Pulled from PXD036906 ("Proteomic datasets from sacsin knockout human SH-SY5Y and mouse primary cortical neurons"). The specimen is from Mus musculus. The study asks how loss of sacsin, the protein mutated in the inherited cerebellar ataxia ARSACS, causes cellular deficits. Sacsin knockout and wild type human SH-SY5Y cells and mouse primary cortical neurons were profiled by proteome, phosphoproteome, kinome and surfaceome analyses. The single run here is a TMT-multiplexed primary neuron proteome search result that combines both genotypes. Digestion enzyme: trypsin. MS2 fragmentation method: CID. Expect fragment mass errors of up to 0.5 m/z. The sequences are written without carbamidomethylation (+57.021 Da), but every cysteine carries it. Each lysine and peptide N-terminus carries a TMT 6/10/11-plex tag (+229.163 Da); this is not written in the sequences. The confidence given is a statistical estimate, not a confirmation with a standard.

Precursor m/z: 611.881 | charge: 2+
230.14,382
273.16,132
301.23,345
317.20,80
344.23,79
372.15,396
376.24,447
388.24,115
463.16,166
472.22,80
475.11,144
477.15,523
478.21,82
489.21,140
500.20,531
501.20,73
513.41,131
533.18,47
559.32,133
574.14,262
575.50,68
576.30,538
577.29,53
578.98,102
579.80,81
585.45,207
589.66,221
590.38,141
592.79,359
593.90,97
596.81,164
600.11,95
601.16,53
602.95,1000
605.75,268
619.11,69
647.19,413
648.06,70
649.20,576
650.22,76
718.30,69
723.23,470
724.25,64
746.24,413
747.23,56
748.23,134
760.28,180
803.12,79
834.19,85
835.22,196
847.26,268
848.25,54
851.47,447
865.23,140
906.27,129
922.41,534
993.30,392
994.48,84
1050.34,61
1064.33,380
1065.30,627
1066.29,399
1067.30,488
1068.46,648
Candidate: AAQFVTK
Match confidence: 0.99
Backbone bonds with an ion: 6 of 6
Protein: Sortilin-related receptor (Sorl1, O88307)
Location: 337-343
Species: Mus musculus
Neutral mass: 1221.747 Da
Order not shown by the fragments: none
What each peak is:
- 273.16: a_1
- 301.23: b_1
- 344.23: a_2
- 372.15: b_2
- 376.24: y_1
- 472.22: a_3
- 477.15: y_2
- 478.21: y_2 M+1
- 500.20: b_3
- 501.20: b_3 M+1
- 559.32: y_3-NH3
- 576.30: y_3
- 577.29: y_3 M+1
- 602.95: precursor-H2O++
- 647.19: b_4
- 648.06: b_4 M+1
- 718.30: a_5
- 723.23: y_4
- 724.25: y_4 M+1
- 746.24: b_5
- 747.23: b_5 M+1
- 847.26: b_6
- 848.25: b_6 M+1
- 851.47: y_5
- 922.41: y_6